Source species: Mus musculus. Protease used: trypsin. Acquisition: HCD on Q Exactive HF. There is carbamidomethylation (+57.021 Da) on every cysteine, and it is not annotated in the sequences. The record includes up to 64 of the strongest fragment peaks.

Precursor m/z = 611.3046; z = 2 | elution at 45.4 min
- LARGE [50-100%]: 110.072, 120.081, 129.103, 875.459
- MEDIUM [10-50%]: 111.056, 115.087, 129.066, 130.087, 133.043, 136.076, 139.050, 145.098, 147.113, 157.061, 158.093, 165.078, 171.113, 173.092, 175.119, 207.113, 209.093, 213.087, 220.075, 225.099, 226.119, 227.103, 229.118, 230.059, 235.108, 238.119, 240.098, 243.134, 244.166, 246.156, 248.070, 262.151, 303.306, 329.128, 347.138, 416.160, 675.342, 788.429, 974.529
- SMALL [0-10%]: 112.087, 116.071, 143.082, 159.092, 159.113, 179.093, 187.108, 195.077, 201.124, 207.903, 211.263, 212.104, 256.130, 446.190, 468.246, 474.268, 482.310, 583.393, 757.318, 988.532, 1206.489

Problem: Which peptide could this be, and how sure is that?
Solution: CSVSLSNVEAR (0.90)

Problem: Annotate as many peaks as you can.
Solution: 175.119 [y1 +R], 246.156 [y2 +A], 474.268 [y4 +VE], 675.342 [y6 +SN], 788.429 [y7 +L], 875.459 [y8 +S], 974.529 [y9 +V], 248.070 [b2 +CS], 347.138 [b3 +V], 158.093 [y1-NH3], 230.059 [b2-H2O], 329.128 [b3-H2O], 416.160 [b4-H2O], 133.043 [a1], 220.075 [a2], 112.087 [imm R-NH3]